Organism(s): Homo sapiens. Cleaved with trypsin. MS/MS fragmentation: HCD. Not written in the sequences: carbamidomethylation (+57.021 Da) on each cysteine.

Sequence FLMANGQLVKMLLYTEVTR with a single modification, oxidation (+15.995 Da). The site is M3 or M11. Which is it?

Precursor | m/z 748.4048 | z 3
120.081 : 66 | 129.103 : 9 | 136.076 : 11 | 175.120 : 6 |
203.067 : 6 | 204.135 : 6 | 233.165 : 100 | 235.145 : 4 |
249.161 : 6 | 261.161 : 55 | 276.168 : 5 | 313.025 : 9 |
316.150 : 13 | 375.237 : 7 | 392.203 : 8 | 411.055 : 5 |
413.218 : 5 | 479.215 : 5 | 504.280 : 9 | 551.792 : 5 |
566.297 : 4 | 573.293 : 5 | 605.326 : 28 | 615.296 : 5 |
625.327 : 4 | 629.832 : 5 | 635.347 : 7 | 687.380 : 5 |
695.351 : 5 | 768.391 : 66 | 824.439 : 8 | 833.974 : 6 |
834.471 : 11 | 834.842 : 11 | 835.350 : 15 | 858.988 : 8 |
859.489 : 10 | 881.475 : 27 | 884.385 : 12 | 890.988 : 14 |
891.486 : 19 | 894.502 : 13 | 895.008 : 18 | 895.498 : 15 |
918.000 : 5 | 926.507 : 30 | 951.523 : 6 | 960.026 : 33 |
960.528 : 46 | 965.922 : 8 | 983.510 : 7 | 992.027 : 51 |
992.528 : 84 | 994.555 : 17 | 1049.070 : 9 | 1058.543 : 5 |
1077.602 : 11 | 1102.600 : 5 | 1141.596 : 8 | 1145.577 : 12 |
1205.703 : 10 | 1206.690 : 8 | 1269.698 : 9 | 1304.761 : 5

FLMANGQLVKM(ox)LLYTEVTR, with M11 as the site. The modification must be on M11, not on M3, to fit y15++ at 890.988, y16++ at 926.507 and y10 at 1269.698.

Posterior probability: 99%
Ion assignments: 175.120 y1 +R | 276.168 y2 +T | 375.237 y3 +V | 504.280 y4 +E | 605.326 y5 +T | 768.391 y6 +Y | 881.475 y7 +L | 994.555 y8 +L | 1141.596 y9 +M(ox) | 1269.698 y10 +K | 635.347 y10++ | 833.974 y14++ | 890.988 y15++ +N | 926.507 y16++ +A | 992.027 y17++ +M | 261.161 b2 +FL | 392.203 b3 +M | 625.327 b11++ | 1077.602 y9-CH4SO | 1304.761 y11-CH4SO | 858.988 y15-CH4SO++ | 894.502 y16-CH4SO++ | 918.000 y16-NH3++ | 960.026 y17-CH4SO++ | 983.510 y17-NH3++ | 233.165 a2 | 413.218 NGQL internal | 120.081 imm. F | 136.076 imm. Y | 834.471 y14++ isotope | 859.489 y15-CH4SO++ isotope | 891.486 y15++ isotope | 895.008 y16-CH4SO++ isotope | 960.528 y17-CH4SO++ isotope | 992.528 y17++ isotope